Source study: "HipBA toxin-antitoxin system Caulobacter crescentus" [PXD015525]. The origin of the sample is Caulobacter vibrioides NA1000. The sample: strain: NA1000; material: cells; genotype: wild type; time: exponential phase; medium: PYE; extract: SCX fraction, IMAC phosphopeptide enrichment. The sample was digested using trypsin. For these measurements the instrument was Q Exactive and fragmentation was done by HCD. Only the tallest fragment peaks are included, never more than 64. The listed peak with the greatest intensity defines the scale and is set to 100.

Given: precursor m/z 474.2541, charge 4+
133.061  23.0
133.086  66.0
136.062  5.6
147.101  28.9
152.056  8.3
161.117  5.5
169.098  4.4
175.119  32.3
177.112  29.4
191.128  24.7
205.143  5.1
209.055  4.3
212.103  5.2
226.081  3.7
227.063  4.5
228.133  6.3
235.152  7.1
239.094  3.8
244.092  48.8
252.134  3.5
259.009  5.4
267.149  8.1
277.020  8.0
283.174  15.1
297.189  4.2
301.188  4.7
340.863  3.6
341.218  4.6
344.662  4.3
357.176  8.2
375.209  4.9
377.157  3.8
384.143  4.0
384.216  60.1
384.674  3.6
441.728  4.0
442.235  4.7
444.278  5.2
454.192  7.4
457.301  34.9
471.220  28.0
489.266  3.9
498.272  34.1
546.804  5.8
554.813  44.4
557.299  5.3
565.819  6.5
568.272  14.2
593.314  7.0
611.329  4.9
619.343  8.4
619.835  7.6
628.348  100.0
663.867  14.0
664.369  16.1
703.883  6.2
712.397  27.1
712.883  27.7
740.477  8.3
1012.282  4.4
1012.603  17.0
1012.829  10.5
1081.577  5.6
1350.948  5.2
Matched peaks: 175.119 (y_1 +R); 384.216 (y_6^2); 441.728 (y_7^2 +D); 498.272 (y_8^2 +L); 554.813 (y_9^2 +L); 628.348 (y_10^2 +F); 663.867 (y_11^2 +A); 712.397 (y_12^2 +P); 244.092 (b_2 +DQ); 357.176 (b_3 +I); 471.220 (b_4 +N); 568.272 (b_5 +P); 375.209 (y_6-H2O^2); 489.266 (y_8-H2O^2); 619.343 (y_10-H2O^2); 619.835 (y_10-NH3^2); 703.883 (y_12-NH3^2); 226.081 (b_2-H2O); 227.063 (b_2-NH3); 454.192 (b_4-NH3); 169.098 (PA internal); 212.103 (NP internal); 228.133 (IN internal); 664.369 (y_11^2 M+1)
Shortlist:
1. DQINPAFLLDHARLDR	very strong
Theoretical neutral mass: 1892.9857 Da | Share of listed intensity explained: 53% | Bonds covered: 10 of 15 | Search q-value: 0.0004 | Source protein: N-succinylarginine dihydrolase 1 (astB1, Q9AAL4) | Protein positions: 368-383